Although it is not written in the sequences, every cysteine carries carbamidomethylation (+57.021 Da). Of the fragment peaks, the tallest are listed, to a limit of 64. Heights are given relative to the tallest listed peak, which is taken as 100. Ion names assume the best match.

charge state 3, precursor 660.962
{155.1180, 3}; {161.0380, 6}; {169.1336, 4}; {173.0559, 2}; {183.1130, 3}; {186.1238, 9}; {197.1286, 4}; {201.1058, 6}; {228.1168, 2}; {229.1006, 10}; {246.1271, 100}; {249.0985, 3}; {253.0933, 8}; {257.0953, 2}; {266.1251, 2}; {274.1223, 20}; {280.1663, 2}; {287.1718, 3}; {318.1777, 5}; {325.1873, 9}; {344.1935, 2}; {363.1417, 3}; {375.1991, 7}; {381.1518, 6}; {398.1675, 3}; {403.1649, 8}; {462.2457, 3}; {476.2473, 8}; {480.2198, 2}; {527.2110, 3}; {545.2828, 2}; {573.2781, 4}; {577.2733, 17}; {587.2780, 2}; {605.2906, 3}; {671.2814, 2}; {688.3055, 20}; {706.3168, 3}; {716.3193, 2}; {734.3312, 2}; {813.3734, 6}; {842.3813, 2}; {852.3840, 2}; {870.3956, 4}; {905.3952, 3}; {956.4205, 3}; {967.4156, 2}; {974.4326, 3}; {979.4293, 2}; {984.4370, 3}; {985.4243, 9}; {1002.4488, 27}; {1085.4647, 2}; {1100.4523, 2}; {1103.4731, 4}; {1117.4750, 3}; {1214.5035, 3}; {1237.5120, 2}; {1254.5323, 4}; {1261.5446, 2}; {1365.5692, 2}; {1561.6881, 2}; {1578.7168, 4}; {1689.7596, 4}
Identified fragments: 169.1336 = int. PV-CO, 173.0559 = y2-NH3, 186.1238 = int. GK, 197.1286 = int. PV, 246.1271 = a2, 253.0933 = int. HD, 266.1251 = int. QH, 274.1223 = b2, 287.1718 = int. TGK, 318.1777 = y3, 325.1873 = int. PVQ, 344.1935 = int. TGKG, 375.1991 = y4, 381.1518 = int. QHD, 398.1675 = int. PGNE, 403.1649 = b3, 462.2457 = int. PVQH, 476.2473 = y5, 480.2198 = int. VQHD, 527.2110 = int. PGNEE, 577.2733 = int. PVQHD, 587.2780 = y6-H2O, 605.2906 = y6, 716.3193 = y7-H2O, 734.3312 = y7, 905.3952 = y9, 979.4293 = b8, 984.4370 = y10-H2O, 985.4243 = y10-NH3, 1002.4488 = y10, 1100.4523 = y11-NH3, 1117.4750 = y11, 1237.5120 = y12-NH3, 1254.5323 = y12, 1365.5692 = y13-NH3, 1561.6881 = y15-NH3, 1578.7168 = y15, 1689.7596 = y16-H2O
Assignment: CIEPVQHDPGNEETGKGN
Certainty: 99%
Modifications: only the fixed ones | Elemental formula: C80H125N25O32S | Calculated monoisotopic mass: 1979.8643 Da | Intensity explained: 74% | Cleavages seen: 11 of 17 | Taxon: Caenorhabditis elegans | Measured neutral mass: 1979.864 Da | Specificity: one end was not made by the enzyme | Order not shown by the fragments: C1-I2, P4-Q6, G10-N11, K16-N18

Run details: This sample is of Caenorhabditis elegans origin. Recorded for this sample: strain: syp-4::ha(ie29); gfp::cosa-1(meIs8); genotype: HA-tagged SYP-4, GFP-tagged COSA-1; material: meiotic nuclei from germline; time: young adult (48 hours after L1); medium: peptone-enriched nematode growth medium with E. coli OP50; treatment: bait: anti-HA antibody (SYP-4::HA); extract: anti-HA immunoprecipitation, in-gel digestion. Cleaved with chymotrypsin.